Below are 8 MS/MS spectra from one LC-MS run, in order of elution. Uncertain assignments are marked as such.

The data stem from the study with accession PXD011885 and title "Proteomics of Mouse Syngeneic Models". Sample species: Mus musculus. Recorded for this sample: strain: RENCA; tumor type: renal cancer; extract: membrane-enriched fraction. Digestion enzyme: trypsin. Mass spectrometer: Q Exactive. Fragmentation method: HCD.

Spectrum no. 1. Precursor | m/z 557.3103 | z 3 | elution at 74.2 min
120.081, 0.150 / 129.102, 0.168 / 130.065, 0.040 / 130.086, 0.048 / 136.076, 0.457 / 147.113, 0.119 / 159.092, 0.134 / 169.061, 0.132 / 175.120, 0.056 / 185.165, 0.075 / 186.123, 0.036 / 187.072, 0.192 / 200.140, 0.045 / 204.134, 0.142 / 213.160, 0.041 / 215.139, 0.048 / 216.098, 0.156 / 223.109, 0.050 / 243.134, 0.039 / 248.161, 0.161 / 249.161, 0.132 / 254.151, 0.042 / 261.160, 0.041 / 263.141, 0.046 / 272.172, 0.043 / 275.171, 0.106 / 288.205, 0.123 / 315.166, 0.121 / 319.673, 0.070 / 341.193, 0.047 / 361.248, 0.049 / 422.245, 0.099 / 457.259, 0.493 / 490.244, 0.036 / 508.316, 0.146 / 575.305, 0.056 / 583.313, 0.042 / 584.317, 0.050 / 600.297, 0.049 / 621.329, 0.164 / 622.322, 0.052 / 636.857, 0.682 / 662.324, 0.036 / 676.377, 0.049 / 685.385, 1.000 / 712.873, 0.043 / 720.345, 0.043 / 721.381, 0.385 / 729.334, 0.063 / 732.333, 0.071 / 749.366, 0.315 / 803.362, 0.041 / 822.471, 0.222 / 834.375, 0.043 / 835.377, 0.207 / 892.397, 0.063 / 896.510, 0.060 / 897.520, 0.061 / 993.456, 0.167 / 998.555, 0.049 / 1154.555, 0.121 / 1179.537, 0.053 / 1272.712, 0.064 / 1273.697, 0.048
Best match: NGVHVNQVTNVFITK
Certainty: good, 90%
Also possible: EGIPPDQQRLIFAGK selected as M+1 (speculative, 5%)
Calculated monoisotopic mass: 1668.8948 Da | Error: +8.6 ppm | Share of listed intensity explained: 18%
Assigned peaks (first sequence):
120.081, 0.150 immonium F / 129.102, 0.168 y1-H2O / 130.065, 0.040 ? / 130.086, 0.048 y1-NH3 / 136.076, 0.457 ? / 147.113, 0.119 y1 / 159.092, 0.134 ? / 169.061, 0.132 ? / 175.120, 0.056 ? / 185.165, 0.075 ? / 186.123, 0.036 ? / 187.072, 0.192 ? / 200.140, 0.045 ? / 204.134, 0.142 ? / 213.160, 0.041 ? / 215.139, 0.048 ? / 216.098, 0.156 ? / 223.109, 0.050 ? / 243.134, 0.039 ? / 248.161, 0.161 y2 / 249.161, 0.132 ? / 254.151, 0.042 ? / 261.160, 0.041 ? / 263.141, 0.046 ? / 272.172, 0.043 ? / 275.171, 0.106 ? / 288.205, 0.123 ? / 315.166, 0.121 ? / 319.673, 0.070 ? / 341.193, 0.047 ? / 361.248, 0.049 y3 / 422.245, 0.099 ? / 457.259, 0.493 ? / 490.244, 0.036 b5-NH3 / 508.316, 0.146 y4 / 575.305, 0.056 ? / 583.313, 0.042 ? / 584.317, 0.050 ? / 600.297, 0.049 ? / 621.329, 0.164 ? / 622.322, 0.052 ? / 636.857, 0.682 ? / 662.324, 0.036 ? / 676.377, 0.049 ? / 685.385, 1.000 ? / 712.873, 0.043 ? / 720.345, 0.043 ? / 721.381, 0.385 ? / 729.334, 0.063 ? / 732.333, 0.071 b7-NH3 / 749.366, 0.315 b7 / 803.362, 0.041 ? / 822.471, 0.222 y7 / 834.375, 0.043 ? / 835.377, 0.207 ? / 892.397, 0.063 ? / 896.510, 0.060 ? / 897.520, 0.061 ? / 993.456, 0.167 ? / 998.555, 0.049 ? / 1154.555, 0.121 ? / 1179.537, 0.053 ? / 1272.712, 0.064 ? / 1273.697, 0.048 ?

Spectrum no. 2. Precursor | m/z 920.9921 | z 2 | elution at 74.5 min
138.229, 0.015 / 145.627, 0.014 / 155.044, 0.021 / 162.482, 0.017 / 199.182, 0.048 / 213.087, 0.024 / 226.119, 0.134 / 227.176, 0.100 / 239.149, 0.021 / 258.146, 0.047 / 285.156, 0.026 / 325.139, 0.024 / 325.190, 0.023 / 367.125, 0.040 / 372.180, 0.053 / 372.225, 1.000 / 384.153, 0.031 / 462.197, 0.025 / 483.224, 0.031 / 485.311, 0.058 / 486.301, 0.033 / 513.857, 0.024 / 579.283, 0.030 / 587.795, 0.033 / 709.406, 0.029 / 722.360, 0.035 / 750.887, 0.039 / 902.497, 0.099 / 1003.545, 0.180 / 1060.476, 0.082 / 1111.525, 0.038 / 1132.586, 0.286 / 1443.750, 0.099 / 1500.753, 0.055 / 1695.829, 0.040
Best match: LLNGPDVETGTSTAIPQK
Certainty: good, 90%
Calculated monoisotopic mass: 1839.9578 Da | Error: +6.4 ppm | Share of listed intensity explained: 78%
Assigned peaks:
138.229, 0.015 ? / 145.627, 0.014 ? / 155.044, 0.021 ? / 162.482, 0.017 ? / 199.182, 0.048 a2 / 213.087, 0.024 internal PD / 226.119, 0.134 internal PQ / 227.176, 0.100 b2 / 239.149, 0.021 ? / 258.146, 0.047 y2-NH3 / 285.156, 0.026 internal LNG / 325.139, 0.024 ? / 325.190, 0.023 ? / 367.125, 0.040 ? / 372.180, 0.053 ? / 372.225, 1.000 y3 / 384.153, 0.031 internal NGPD / 462.197, 0.025 ? / 483.224, 0.031 ? / 485.311, 0.058 y4 / 486.301, 0.033 ? / 513.857, 0.024 ? / 579.283, 0.030 ? / 587.795, 0.033 ? / 709.406, 0.029 ? / 722.360, 0.035 ? / 750.887, 0.039 y15 2+ / 902.497, 0.099 y9 / 1003.545, 0.180 y10 / 1060.476, 0.082 ? / 1111.525, 0.038 ? / 1132.586, 0.286 y11 / 1443.750, 0.099 y14 / 1500.753, 0.055 y15 / 1695.829, 0.040 ?

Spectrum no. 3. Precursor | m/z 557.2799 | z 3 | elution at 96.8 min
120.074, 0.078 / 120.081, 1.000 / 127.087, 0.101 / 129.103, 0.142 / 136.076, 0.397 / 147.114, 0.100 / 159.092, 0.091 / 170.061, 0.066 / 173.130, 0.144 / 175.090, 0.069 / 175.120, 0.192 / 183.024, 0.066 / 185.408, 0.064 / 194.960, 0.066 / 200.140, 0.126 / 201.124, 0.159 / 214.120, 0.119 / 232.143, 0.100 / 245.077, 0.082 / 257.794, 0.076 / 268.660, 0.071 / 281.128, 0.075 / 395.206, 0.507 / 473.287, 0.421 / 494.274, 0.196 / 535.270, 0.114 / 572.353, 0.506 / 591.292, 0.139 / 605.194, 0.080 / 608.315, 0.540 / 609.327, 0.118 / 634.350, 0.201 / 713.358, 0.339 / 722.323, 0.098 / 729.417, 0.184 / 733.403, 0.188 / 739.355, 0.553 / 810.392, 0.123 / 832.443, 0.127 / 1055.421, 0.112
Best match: LPPQYNFAMNVYGR
Certainty: firm, 99%
Calculated monoisotopic mass: 1668.8082 Da | Error: +5.8 ppm | Share of listed intensity explained: 54%
Assigned peaks:
120.074, 0.078 ? / 120.081, 1.000 immonium F / 127.087, 0.101 ? / 129.103, 0.142 ? / 136.076, 0.397 immonium Y / 147.114, 0.100 ? / 159.092, 0.091 ? / 170.061, 0.066 ? / 173.130, 0.144 ? / 175.090, 0.069 ? / 175.120, 0.192 y1 / 183.024, 0.066 ? / 185.408, 0.064 ? / 194.960, 0.066 ? / 200.140, 0.126 ? / 201.124, 0.159 ? / 214.120, 0.119 internal NV / 232.143, 0.100 y2 / 245.077, 0.082 ? / 257.794, 0.076 ? / 268.660, 0.071 ? / 281.128, 0.075 ? / 395.206, 0.507 y3 / 473.287, 0.421 ? / 494.274, 0.196 y4 / 535.270, 0.114 ? / 572.353, 0.506 ? / 591.292, 0.139 y5-NH3 / 605.194, 0.080 ? / 608.315, 0.540 y5 / 609.327, 0.118 ? / 634.350, 0.201 ? / 713.358, 0.339 b6 / 722.323, 0.098 y6-NH3 / 729.417, 0.184 ? / 733.403, 0.188 ? / 739.355, 0.553 y6 / 810.392, 0.123 y7 / 832.443, 0.127 ? / 1055.421, 0.112 ?

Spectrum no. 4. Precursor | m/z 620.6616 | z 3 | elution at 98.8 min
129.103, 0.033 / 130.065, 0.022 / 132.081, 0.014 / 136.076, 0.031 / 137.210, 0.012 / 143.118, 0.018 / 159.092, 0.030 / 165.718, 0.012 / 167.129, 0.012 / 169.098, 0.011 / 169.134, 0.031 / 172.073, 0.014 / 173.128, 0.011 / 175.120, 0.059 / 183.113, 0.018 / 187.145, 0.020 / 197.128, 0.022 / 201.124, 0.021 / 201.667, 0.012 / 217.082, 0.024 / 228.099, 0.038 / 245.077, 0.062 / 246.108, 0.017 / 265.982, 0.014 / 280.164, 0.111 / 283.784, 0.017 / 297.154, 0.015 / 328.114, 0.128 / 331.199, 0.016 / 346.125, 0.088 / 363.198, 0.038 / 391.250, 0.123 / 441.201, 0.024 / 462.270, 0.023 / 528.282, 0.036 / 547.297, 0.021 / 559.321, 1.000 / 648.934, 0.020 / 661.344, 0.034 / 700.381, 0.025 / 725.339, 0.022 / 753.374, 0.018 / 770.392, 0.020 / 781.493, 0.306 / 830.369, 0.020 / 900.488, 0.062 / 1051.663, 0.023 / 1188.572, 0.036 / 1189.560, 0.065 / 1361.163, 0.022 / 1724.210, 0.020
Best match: GSTLSQWSLGNGIPVTSR
Certainty: good, 90%
Calculated monoisotopic mass: 1858.9537 Da | Error: +5.0 ppm | Share of listed intensity explained: 54%
Assigned peaks:
129.103, 0.033 ? / 130.065, 0.022 ? / 132.081, 0.014 ? / 136.076, 0.031 ? / 137.210, 0.012 ? / 143.118, 0.018 ? / 159.092, 0.030 immonium W / 165.718, 0.012 ? / 167.129, 0.012 ? / 169.098, 0.011 ? / 169.134, 0.031 internal PV-CO / 172.073, 0.014 internal GN / 173.128, 0.011 internal LS-CO / 175.120, 0.059 y1 / 183.113, 0.018 internal LS-H2O / 187.145, 0.020 ? / 197.128, 0.022 internal PV / 201.124, 0.021 internal LS / 201.667, 0.012 ? / 217.082, 0.024 ? / 228.099, 0.038 b3-H2O / 245.077, 0.062 ? / 246.108, 0.017 b3 / 265.982, 0.014 ? / 280.164, 0.111 y5 2+ / 283.784, 0.017 ? / 297.154, 0.015 ? / 328.114, 0.128 ? / 331.199, 0.016 ? / 346.125, 0.088 ? / 363.198, 0.038 y3 / 391.250, 0.123 ? / 441.201, 0.024 ? / 462.270, 0.023 y4 / 528.282, 0.036 ? / 547.297, 0.021 ? / 559.321, 1.000 y5 / 648.934, 0.020 ? / 661.344, 0.034 ? / 700.381, 0.025 ? / 725.339, 0.022 ? / 753.374, 0.018 ? / 770.392, 0.020 ? / 781.493, 0.306 ? / 830.369, 0.020 b8-NH3 / 900.488, 0.062 y9 / 1051.663, 0.023 ? / 1188.572, 0.036 b12 / 1189.560, 0.065 ? / 1361.163, 0.022 ? / 1724.210, 0.020 ?

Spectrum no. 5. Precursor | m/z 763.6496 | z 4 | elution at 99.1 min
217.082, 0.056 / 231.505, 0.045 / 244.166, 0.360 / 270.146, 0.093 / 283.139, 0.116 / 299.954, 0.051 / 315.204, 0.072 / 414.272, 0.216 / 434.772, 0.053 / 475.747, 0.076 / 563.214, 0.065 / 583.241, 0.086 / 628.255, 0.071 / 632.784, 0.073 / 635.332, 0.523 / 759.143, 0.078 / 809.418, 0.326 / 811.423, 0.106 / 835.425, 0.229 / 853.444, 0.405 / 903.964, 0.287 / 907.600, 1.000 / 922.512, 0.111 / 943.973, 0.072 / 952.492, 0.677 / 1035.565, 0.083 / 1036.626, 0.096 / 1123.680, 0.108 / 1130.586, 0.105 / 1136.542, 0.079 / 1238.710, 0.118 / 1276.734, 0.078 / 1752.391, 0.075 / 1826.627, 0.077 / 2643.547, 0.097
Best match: LSLSLHDSPPTPGQSEEIQLLHEEVAPK
Certainty: good, 90%
Calculated monoisotopic mass: 3050.5560 Da | Error: +4.3 ppm | Share of listed intensity explained: 64%
Assigned peaks:
217.082, 0.056 internal SE / 231.505, 0.045 ? / 244.166, 0.360 y2 / 270.146, 0.093 ? / 283.139, 0.116 internal PGQ / 299.954, 0.051 ? / 315.204, 0.072 y3 / 414.272, 0.216 y4 / 434.772, 0.053 ? / 475.747, 0.076 b9 2+ / 563.214, 0.065 ? / 583.241, 0.086 ? / 628.255, 0.071 internal PGQSEE / 632.784, 0.073 ? / 635.332, 0.523 y17 3+ / 759.143, 0.078 precursor-H2O 4+ / 809.418, 0.326 y7 / 811.423, 0.106 y14 2+ / 835.425, 0.229 b8-H2O / 853.444, 0.405 b8 / 903.964, 0.287 y16 2+ / 907.600, 1.000 ? / 922.512, 0.111 y8 / 943.973, 0.072 y17-NH3 2+ / 952.492, 0.677 y17 2+ / 1035.565, 0.083 ? / 1036.626, 0.096 ? / 1123.680, 0.108 ? / 1130.586, 0.105 b11-H2O / 1136.542, 0.079 ? / 1238.710, 0.118 ? / 1276.734, 0.078 y11 / 1752.391, 0.075 ? / 1826.627, 0.077 ? / 2643.547, 0.097 ?

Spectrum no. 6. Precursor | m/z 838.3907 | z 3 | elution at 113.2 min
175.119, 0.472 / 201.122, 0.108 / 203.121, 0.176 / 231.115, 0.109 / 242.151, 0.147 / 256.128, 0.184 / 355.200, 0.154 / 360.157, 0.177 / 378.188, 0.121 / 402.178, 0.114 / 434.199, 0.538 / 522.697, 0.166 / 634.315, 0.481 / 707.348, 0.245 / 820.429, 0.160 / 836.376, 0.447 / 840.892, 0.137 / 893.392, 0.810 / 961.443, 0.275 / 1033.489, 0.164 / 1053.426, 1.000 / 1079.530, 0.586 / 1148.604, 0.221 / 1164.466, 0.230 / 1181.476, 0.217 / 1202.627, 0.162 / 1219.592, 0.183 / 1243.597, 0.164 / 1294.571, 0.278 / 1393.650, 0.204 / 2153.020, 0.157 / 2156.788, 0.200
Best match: VMEMFQPSAVVLQC(+57.02)GSDSLSGDR
Certainty: firm, 99%
Calculated monoisotopic mass: 2512.1396 Da | Error: +4.2 ppm | Share of listed intensity explained: 69%
Assigned peaks:
175.119, 0.472 y1 / 201.122, 0.108 internal SL / 203.121, 0.176 a2 / 231.115, 0.109 b2 / 242.151, 0.147 internal LQ / 256.128, 0.184 internal PSA / 355.200, 0.154 internal PSAV / 360.157, 0.177 b3 / 378.188, 0.121 ? / 402.178, 0.114 internal LQC(+57.02) / 434.199, 0.538 y4 / 522.697, 0.166 ? / 634.315, 0.481 y6 / 707.348, 0.245 ? / 820.429, 0.160 ? / 836.376, 0.447 y8 / 840.892, 0.137 ? / 893.392, 0.810 y9 / 961.443, 0.275 ? / 1033.489, 0.164 ? / 1053.426, 1.000 y10 / 1079.530, 0.586 ? / 1148.604, 0.221 ? / 1164.466, 0.230 y11-NH3 / 1181.476, 0.217 y11 / 1202.627, 0.162 ? / 1219.592, 0.183 b11 / 1243.597, 0.164 ? / 1294.571, 0.278 y12 / 1393.650, 0.204 y13 / 2153.020, 0.157 ? / 2156.788, 0.200 ?

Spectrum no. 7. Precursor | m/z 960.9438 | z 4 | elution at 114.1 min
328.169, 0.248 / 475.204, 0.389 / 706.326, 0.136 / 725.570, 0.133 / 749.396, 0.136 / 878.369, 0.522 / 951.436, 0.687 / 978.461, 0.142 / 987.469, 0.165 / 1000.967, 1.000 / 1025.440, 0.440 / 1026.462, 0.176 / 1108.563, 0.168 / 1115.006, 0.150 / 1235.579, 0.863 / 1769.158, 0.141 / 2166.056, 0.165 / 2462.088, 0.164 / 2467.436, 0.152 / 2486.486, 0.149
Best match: AFITHSGSHGIYEGIC(+57.02)NGVPMVMM(+15.99)PLFGDQMDNAK
Certainty: speculative, 30%
Also possible: AFITHSGSHGIYEGIC(+57.02)NGVPMVM(+15.99)MPLFGDQMDNAK (speculative, 25%); AFITHSGSHGIYEGIC(+57.02)NGVPM(+15.99)VMMPLFGDQMDNAK (speculative, 5%); none of these (tentative, 40%)
Assigned peaks (first sequence):
328.169, 0.248 internal VPM / 475.204, 0.389 internal VMM(+15.99)P / 706.326, 0.136 y6 / 725.570, 0.133 ? / 749.396, 0.136 ? / 878.369, 0.522 y8 / 951.436, 0.687 b18 2+ / 978.461, 0.142 ? / 987.469, 0.165 ? / 1000.967, 1.000 b19 2+ / 1025.440, 0.440 y9 / 1026.462, 0.176 ? / 1108.563, 0.168 b11 / 1115.006, 0.150 b21 2+ / 1235.579, 0.863 y11 / 1769.158, 0.141 ? / 2166.056, 0.165 ? / 2462.088, 0.164 ? / 2467.436, 0.152 ? / 2486.486, 0.149 ?

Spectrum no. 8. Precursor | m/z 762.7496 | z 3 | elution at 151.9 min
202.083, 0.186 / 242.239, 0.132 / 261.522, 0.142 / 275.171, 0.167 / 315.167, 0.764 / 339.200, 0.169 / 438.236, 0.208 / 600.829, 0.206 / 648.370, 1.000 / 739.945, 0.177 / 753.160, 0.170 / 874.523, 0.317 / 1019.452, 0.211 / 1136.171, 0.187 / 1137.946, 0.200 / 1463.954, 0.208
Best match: NSLIPAGLAWEEMLLPLYQK
Certainty: good, 90%
Calculated monoisotopic mass: 2285.2130 Da | Error: +6.1 ppm | Share of listed intensity explained: 63%
Assigned peaks:
202.083, 0.186 b2 / 242.239, 0.132 ? / 261.522, 0.142 ? / 275.171, 0.167 y2 / 315.167, 0.764 b3 / 339.200, 0.169 internal IPAG / 438.236, 0.208 y3 / 600.829, 0.206 ? / 648.370, 1.000 y5 / 739.945, 0.177 ? / 753.160, 0.170 ? / 874.523, 0.317 y7 / 1019.452, 0.211 ? / 1136.171, 0.187 ? / 1137.946, 0.200 ? / 1463.954, 0.208 ?